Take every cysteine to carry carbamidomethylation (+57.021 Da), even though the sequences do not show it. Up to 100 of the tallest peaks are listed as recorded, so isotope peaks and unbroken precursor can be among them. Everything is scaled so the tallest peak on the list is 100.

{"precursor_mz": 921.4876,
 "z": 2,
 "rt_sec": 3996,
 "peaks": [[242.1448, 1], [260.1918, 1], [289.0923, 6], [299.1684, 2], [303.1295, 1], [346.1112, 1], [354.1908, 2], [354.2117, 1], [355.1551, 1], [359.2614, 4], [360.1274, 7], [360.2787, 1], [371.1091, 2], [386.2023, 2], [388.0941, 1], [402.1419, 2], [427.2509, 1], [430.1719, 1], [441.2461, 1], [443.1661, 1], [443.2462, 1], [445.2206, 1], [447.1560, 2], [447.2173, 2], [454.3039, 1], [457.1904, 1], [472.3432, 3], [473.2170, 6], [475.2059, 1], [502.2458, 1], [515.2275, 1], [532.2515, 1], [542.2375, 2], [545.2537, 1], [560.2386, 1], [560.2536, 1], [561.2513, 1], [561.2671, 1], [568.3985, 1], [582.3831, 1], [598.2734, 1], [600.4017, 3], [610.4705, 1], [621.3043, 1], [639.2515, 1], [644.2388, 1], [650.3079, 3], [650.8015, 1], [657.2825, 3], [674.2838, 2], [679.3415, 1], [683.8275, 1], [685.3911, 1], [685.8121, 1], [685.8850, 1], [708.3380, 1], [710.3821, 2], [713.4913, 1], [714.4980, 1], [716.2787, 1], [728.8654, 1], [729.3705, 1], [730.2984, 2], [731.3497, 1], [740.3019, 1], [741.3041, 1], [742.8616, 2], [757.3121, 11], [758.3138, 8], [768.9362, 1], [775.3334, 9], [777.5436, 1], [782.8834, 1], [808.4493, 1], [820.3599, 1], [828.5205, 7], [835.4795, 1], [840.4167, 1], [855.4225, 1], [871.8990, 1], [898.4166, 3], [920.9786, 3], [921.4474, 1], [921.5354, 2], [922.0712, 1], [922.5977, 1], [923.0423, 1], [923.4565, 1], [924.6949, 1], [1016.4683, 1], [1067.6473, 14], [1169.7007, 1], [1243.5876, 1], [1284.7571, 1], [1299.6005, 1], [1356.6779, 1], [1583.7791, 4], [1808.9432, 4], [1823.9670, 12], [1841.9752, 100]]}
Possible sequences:
* [+43.0058]-MGGALSNTPAADLGAIVIK, 85%
Modified residues: carbamylation on the N-terminus; Formula: C79H136N22O26S; Calculated monoisotopic mass: 1840.9717 Da; Precursor mass error: -6.0 ppm; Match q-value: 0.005; Observed mass: 1840.961 Da; Stretches of unproven order: M1-G3, P9-A11, I18-K19
Fragment matches: 260.1918 (y2+) | 289.0923 (b3+) | 299.1684 (internal GGAL) | 355.1551 (internal PAAD) | 359.2614 (y3+) | 360.1274 (b4+) | 386.2023 (internal ALSN) | 445.2206 (a5+) | 472.3432 (y4+) | 473.2170 (b5+) | 532.2515 (a6+) | 542.2375 (b6-H2O+) | 560.2386 (b6+) | 600.4017 (y6+) | 674.2838 (b7+) | 685.3911 (y14++) | 713.4913 (y7+) | 714.4980 (y7+ isotope) | 757.3121 (b8-H2O+) | 758.3138 (b8-H2O+ isotope) | 768.9362 (y16-NH3++) | 775.3334 (b8+) | 828.5205 (y8+) | 1067.6473 (y11+) | 1299.6005 (b14+)

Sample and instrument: Digestion enzyme: trypsin.